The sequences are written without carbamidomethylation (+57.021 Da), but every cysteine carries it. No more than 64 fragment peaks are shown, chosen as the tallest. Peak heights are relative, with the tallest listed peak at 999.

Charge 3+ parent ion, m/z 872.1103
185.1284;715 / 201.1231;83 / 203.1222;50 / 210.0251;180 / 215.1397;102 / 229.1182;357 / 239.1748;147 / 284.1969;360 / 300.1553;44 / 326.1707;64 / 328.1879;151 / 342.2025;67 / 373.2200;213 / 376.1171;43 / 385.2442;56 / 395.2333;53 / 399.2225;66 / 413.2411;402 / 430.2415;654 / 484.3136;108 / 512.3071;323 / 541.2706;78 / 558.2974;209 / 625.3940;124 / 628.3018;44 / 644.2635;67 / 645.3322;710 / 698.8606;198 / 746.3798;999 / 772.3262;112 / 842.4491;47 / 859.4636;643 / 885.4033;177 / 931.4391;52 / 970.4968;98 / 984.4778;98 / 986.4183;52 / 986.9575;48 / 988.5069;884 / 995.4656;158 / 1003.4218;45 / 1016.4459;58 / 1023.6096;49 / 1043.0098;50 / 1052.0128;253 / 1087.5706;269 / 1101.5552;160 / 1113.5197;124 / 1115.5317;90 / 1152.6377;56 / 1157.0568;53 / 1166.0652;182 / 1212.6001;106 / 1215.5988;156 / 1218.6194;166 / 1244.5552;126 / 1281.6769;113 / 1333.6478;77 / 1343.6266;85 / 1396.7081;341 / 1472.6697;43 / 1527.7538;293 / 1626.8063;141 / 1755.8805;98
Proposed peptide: ALVEVLQNREEDMVELTSQGPTR, probability 99%
Modifications: none | Molecular formula: C109H184N32O40S | Monoisotopic mass: 2613.3068 Da | Precursor mass error: +0.9 ppm
Peaks accounted for:
373.2200 → y3+
430.2415 → y4+
558.2974 → y5+
645.3322 → y6+
746.3798 → y7+
859.4636 → y8+
988.5069 → y9+
1087.5706 → y10+
1218.6194 → y11+
1333.6478 → y12+
931.4391 → y16++
995.4656 → y17++
1052.0128 → y18++
1101.5552 → y19++
1166.0652 → y20++
1215.5988 → y21++
185.1284 → b2+
284.1969 → b3+
413.2411 → b4+
512.3071 → b5+
625.3940 → b6+
1023.6096 → b9+
1152.6377 → b10+
1281.6769 → b11+
1396.7081 → b12+
698.8606 → b12++
1527.7538 → b13+
1626.8063 → b14+
1755.8805 → b15+
541.2706 → y5-NH3+
628.3018 → y6-NH3+
842.4491 → y8-NH3+
970.4968 → y9-H2O+
986.9575 → y17-NH3++
1043.0098 → y18-H2O++
1157.0568 → y20-H2O++
395.2333 → b4-H2O+
385.2442 → a4+
484.3136 → a5+
201.1231 → internal VE-CO
215.1397 → internal LT
229.1182 → internal VE
328.1879 → internal VEV
342.2025 → internal LVE
376.1171 → internal EDM

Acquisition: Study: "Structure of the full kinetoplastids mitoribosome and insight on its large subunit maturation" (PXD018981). The study's record names Leishmania tarentolae and Trypanosoma cruzi cruzi. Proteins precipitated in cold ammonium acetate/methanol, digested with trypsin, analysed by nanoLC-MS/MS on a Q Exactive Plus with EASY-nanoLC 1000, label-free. Protein digestion was performed with trypsin. Precursor fragmentation: HCD.